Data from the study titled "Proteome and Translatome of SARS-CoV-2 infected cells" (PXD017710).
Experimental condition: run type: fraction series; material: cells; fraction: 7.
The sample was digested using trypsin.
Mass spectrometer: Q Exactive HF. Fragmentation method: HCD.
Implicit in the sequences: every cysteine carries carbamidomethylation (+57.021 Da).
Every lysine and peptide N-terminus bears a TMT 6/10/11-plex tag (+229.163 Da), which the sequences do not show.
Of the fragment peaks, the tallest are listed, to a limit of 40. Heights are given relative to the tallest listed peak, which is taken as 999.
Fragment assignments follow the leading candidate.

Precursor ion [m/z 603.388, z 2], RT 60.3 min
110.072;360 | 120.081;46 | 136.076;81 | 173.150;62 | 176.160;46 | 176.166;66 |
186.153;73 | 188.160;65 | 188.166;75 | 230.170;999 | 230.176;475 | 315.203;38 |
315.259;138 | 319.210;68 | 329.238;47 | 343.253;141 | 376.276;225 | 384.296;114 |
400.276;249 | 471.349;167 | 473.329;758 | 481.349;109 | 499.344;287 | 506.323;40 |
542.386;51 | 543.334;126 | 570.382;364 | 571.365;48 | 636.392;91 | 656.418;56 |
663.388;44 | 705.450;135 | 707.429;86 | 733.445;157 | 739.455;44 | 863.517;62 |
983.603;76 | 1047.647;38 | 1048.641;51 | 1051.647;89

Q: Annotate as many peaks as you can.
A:
mz,ion
376.276,y1
473.329,y2
636.392,y3
707.429,y4
863.517,y6
343.253,b1
400.276,b2
499.344,b3
570.382,b4
733.445,b5
315.259,a1
471.349,a3
542.386,a4
705.450,a5
136.076,Imm-Y
230.170,cleaved tag

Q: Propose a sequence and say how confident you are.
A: LGVAYPK [confident, 99%]

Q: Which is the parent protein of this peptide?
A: UDP-N-acetylhexosamine pyrophosphorylase (UAP1, Q16222), residues 116 to 122.